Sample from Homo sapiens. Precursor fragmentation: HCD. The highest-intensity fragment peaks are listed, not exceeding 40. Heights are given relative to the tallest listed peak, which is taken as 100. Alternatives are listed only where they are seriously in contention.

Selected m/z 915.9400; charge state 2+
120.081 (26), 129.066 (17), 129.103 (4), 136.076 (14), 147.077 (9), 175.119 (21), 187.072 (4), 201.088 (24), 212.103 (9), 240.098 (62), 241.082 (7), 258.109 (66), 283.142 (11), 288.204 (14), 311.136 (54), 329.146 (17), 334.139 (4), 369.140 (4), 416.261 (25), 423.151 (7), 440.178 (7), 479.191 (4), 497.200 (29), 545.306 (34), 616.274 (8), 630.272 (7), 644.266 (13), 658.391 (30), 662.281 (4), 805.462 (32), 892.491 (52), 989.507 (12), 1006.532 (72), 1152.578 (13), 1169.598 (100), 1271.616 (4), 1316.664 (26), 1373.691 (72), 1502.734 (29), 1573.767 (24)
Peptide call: EQAEGFYNSFLEQLR - 0.99
Mods: none | Elemental formula: C82H119N21O27 | Theoretical neutral mass: 1829.8584 Da | Precursor mass error: +3.8 ppm | Share of listed intensity explained: 91% | Protein match: D-aminoacyl-tRNA deacylase 1 (DTD1, Q8TEA8) | Location: 100-114
Annotation:
120.081 26 immonium F
129.066 17 unassigned
129.103 4 unassigned
136.076 14 immonium Y
147.077 9 unassigned
175.119 21 y1
187.072 4 internal-EG
201.088 24 internal-AE
212.103 9 unassigned
240.098 62 b2-H2O
241.082 7 b2-NH3
258.109 66 b2
283.142 11 unassigned
288.204 14 y2
311.136 54 b3-H2O
329.146 17 b3
334.139 4 internal-EGF
369.140 4 unassigned
416.261 25 y3
423.151 7 unassigned
440.178 7 b4-H2O
479.191 4 unassigned
497.200 29 b5-H2O
545.306 34 y4
616.274 8 unassigned
630.272 7 unassigned
644.266 13 b6-H2O
658.391 30 y5
662.281 4 b6
805.462 32 y6
892.491 52 y7
989.507 12 y8-NH3
1006.532 72 y8
1152.578 13 y9-NH3
1169.598 100 y9
1271.616 4 unassigned
1316.664 26 y10
1373.691 72 y11
1502.734 29 y12
1573.767 24 y13